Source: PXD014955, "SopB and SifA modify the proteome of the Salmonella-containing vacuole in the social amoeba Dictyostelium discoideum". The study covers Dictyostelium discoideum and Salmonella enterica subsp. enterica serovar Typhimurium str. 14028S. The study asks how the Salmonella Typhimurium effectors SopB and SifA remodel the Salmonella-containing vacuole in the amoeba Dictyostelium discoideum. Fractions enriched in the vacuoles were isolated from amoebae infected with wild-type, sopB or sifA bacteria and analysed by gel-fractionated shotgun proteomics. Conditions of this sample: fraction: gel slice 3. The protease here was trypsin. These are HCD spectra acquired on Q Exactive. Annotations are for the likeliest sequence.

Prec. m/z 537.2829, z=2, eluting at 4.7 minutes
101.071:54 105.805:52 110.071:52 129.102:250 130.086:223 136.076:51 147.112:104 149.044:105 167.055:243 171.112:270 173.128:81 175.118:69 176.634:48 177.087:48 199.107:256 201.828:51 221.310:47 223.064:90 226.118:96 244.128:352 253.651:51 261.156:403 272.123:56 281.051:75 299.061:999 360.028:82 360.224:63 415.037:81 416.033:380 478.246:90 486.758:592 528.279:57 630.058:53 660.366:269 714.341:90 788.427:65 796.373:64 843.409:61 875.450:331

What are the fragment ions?
ion	m/z
y(1) +K	147.112
y(2) +N	261.156
y(3) +V	360.224
y(6) +SNV	660.366
y(7) +Q	788.427
y(8) +S	875.450
y(9)++ +P	486.758
b(2) +TP	199.107
b(7)	714.341
y(1)-H2O	129.102
y(1)-NH3	130.086
y(2)-NH3	244.128
y(9)-NH3++	478.246
a(2)	171.112
prec-H2O++	528.279
imm Q	101.071

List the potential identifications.
TPSQSNVVNK
Assignment confidence: secure, 99%

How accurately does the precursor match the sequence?
Against the calculated m/z of 537.2829, the error is 0.0 ppm.

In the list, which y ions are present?
y1, y2, y3, y6, y7, y8 and y9.

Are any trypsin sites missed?
No missed sites.